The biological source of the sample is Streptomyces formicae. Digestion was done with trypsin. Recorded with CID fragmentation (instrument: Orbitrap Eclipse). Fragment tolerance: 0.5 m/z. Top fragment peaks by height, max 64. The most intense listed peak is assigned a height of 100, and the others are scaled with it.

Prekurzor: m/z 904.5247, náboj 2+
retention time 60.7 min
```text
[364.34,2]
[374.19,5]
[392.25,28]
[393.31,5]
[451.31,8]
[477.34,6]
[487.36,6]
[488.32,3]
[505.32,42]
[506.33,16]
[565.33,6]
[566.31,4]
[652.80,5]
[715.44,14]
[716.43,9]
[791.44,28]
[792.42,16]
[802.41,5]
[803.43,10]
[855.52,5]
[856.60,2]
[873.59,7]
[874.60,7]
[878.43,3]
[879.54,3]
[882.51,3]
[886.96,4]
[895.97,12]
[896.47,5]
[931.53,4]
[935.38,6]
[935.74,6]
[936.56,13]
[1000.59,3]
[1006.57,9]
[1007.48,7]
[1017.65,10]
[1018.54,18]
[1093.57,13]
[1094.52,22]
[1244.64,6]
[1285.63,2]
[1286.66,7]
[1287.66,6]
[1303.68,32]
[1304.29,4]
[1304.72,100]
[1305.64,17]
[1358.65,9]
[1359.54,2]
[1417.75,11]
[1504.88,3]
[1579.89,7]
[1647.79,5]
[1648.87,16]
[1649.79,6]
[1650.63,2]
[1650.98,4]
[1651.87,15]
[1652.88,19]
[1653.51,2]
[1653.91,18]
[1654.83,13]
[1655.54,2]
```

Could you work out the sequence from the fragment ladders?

The 2+ precursor ion, m/z 904.5247, has neutral mass 1807.035 Da.

Take water plus a proton (19.018) as the start and read the y series from the C-terminus:
y1 451.31: +432.29 = K(+304.21)
y2 565.33: +114.02 = N
y4 791.44: +226.11 = a gap (could be E + P, or L/I + L/I, in either order)
y5 878.43: +86.99 = S
y6 935.38: +56.95 = G
y7 1006.57: +71.19 = A
y8 1093.57: +87.00 = S
y10 1303.68: +210.11 = a gap (could be L/I + P, in either order)
From: last y ion; to: whole peptide (MH+); difference: 504.36 = a gap (could be A + E, or L/I + S, or T + V, after taking off the terminal +304.21, in either order)

The b series is read from the N-terminus and starts from a proton (1.007):
b1 392.25: +391.24 = S with the terminal +304.21
b2 505.32: +113.07 = L/I
b4 715.44: +210.12 = a gap (could be L/I + P, in either order)
b5 802.41: +86.97 = S
b6 873.59: +71.18 = A
b8 1017.65: +144.06 = a gap (could be G + S, in either order)

The steps fix [+304.2071]-SL{210.12}SAGS{226.11}NK[+304.2071], where a mass stands for residues that they leave open. L = Leu or Ile.

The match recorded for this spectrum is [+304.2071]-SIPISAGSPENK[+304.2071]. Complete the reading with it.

PI accounts for the 210.12 gap (calc. 210.137).
PE accounts for the 226.11 gap (calc. 226.095).
Total: 1807.034 Da calculated, 1807.035 Da from the precursor.

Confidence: secure
Marked peaks: {"364.34": "a1", "392.25": "b1", "393.31": "b1 M+1", "451.31": "y1", "477.34": "a2", "487.36": "b2-H2O", "505.32": "b2", "506.33": "b2 M+1", "565.33": "y2", "715.44": "b4", "791.44": "y4", "792.42": "y4 M+1", "802.41": "b5", "855.52": "b6-H2O", "856.60": "b6-H2O M+1", "873.59": "b6", "878.43": "y5", "935.38": "y6", "1000.59": "b8-NH3", "1006.57": "y7", "1007.48": "y7 M+1", "1017.65": "b8", "1093.57": "y8", "1285.63": "y10-H2O", "1286.66": "y10-NH3", "1287.66": "y10-NH3 M+1", "1303.68": "y10"}